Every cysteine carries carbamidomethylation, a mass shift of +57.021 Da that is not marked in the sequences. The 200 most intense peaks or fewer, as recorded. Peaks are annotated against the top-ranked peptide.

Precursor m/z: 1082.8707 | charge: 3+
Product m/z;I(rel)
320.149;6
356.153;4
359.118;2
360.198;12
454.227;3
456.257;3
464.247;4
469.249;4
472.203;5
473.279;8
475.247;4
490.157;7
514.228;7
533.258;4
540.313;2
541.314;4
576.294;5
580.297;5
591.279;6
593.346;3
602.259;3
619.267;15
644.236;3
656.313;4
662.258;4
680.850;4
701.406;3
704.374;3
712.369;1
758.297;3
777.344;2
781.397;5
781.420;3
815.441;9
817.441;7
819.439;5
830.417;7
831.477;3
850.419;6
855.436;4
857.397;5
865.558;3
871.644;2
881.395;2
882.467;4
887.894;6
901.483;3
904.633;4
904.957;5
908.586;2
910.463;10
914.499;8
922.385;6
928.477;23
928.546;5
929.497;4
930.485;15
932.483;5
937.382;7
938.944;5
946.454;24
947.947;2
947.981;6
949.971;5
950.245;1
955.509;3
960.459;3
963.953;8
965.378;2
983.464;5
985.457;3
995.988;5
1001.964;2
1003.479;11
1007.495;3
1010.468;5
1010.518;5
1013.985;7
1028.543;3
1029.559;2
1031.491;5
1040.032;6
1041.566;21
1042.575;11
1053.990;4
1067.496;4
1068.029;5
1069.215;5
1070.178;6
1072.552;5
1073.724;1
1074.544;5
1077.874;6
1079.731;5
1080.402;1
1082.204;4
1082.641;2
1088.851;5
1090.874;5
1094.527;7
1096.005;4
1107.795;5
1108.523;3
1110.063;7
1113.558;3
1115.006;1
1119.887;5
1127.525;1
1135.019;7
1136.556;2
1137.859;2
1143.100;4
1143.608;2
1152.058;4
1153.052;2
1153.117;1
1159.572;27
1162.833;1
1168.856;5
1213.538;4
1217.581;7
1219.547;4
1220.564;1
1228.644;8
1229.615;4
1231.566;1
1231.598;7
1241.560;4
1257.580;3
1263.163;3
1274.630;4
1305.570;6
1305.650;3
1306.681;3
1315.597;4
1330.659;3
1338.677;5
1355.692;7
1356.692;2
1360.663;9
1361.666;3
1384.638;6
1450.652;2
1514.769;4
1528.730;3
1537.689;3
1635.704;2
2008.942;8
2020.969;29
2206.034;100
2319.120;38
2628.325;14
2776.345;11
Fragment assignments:
360.198 → y3
473.279 → y4
701.406 → y6
815.441 → y7
914.499 → y8
1028.543 → y9
1159.572 → y10
580.297 → y10++
1360.663 → y12
946.454 → y18++
1010.468 → y19++
2206.034 → y20
2319.120 → y21
2628.325 → y24
472.203 → b4
619.267 → b5
928.477 → b8
1041.566 → b9
1355.692 → b11
456.257 → y4-NH3
1010.518 → y9-H2O
1001.964 → y19-NH3++
1094.527 → y20-H2O++
1305.650 → y24-H2O++
910.463 → b8-H2O
1338.677 → b11-NH3
591.279 → a5
359.118 → DDQ internal
1042.575 → b9 isotope
1356.692 → b11 isotope
1361.666 → y12 isotope
Putative peptide: LDDQFPLVIWQTGSGTQSNMNVNEVIANR (90%)
Calculated mass: 3245.5775 Da
Precursor mass error: +3.9 ppm
Matched intensity: 42%
Species: Flavobacterium johnsoniae
Precursor neutral mass: 3245.590 Da

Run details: The material is from Flavobacterium johnsoniae. Experimental condition: medium: CYE medium. Cleaved with trypsin. Mass spectrometer used: timsTOF Pro.